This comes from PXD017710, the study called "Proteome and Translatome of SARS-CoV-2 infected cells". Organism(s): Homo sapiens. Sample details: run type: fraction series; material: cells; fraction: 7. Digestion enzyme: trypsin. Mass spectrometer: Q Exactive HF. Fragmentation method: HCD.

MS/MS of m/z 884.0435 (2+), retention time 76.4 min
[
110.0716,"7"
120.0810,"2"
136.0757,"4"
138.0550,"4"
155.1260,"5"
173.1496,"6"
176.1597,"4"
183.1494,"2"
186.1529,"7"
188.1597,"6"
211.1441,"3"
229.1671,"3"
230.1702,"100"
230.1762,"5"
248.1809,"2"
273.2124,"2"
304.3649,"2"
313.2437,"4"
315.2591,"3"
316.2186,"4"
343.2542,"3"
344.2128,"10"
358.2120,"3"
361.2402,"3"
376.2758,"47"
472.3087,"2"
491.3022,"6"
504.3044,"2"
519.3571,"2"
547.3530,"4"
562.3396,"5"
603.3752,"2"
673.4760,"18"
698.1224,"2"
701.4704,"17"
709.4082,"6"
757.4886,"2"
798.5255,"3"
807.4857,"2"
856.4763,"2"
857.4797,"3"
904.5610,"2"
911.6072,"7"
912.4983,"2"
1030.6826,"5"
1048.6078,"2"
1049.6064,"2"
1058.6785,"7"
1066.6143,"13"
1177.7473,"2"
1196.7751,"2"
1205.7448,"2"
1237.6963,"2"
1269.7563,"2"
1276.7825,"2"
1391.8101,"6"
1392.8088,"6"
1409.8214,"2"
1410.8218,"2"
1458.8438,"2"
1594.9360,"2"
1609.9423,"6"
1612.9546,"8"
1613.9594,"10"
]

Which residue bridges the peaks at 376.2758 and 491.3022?
The two peaks differ by 115.0264; this matches aspartate (D), residue mass 115.0269.

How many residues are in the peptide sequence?
It has 9 residues.

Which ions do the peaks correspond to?
y1 +K[+229.1629] = 376.28, y2 +D = 491.30, y3 +A = 562.34, y4 +F = 709.41, y5 +F = 856.48, y7 +PL = 1066.61, b1 +[+229.1629]-N = 344.21, b2 +K[+229.1629] = 701.47, b3 +P = 798.53, b4 +L = 911.61, b5 +F = 1058.68, b6 +F = 1205.74, b6^2 = 603.38, b7 +A = 1276.78, b8 +D = 1391.81, y7-18 = 1048.61, a1 = 316.22, a2 = 673.48, a5 = 1030.68, a6 = 1177.75, internal-PL-28 = 183.15, internal-PL = 211.14, internal-PLF = 358.21, immonium F = 120.08, cleaved tag = 230.17, y5+i = 857.48, y7-18+i = 1049.61, b8+i = 1392.81

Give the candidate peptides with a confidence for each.
  [+229.1629]-NK[+229.1629]PLFFADK[+229.1629] (99%)

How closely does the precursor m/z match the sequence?
Computed m/z 884.0422, giving +1.4 ppm error.

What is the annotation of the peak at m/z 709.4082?
m/z 709.4082 is identified as y4, representing the last 4 residues (FADK), charge 1+.

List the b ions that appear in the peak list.
b1, b2, b3, b4, b5, b6, b7 and b8.